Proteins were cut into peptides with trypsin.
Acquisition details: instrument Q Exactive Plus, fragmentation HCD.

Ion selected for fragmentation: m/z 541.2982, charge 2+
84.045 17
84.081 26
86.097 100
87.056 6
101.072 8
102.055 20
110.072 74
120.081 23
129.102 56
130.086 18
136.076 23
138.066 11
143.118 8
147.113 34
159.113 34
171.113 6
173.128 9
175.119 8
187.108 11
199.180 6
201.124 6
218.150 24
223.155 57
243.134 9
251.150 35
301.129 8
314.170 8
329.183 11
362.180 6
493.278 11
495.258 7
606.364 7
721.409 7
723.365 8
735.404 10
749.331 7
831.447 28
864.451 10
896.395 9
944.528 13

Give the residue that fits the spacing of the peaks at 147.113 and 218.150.
The gap amounts to 71.037; the matching residue is alanine (A) at residue mass 71.037.

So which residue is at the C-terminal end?
It is lysine (K).

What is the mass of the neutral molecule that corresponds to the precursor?
Subtract 1.00728 from the m/z and multiply the result by 2: 1080.582 Da.

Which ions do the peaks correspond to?
m/z 147.113: y1 +K
m/z 218.150: y2 +A
m/z 831.447: y7
m/z 944.528: y8 +I
m/z 251.150: b2 +HI
m/z 493.278: b4 +EL
m/z 606.364: b5 +L
m/z 735.404: b6 +E
m/z 864.451: b7 +E
m/z 129.102: y1-H2O
m/z 130.086: y1-NH3
m/z 201.124: y2-NH3
m/z 329.183: y3-H2O
m/z 362.180: b3-H2O
m/z 223.155: a2
m/z 243.134: int. IE
m/z 84.045: Imm-E-H2O
m/z 84.081: Imm-K-NH3
m/z 86.097: Imm-L/I
m/z 102.055: Imm-E
m/z 110.072: Imm-H

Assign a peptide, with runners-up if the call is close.
HIELLEEAK (secure)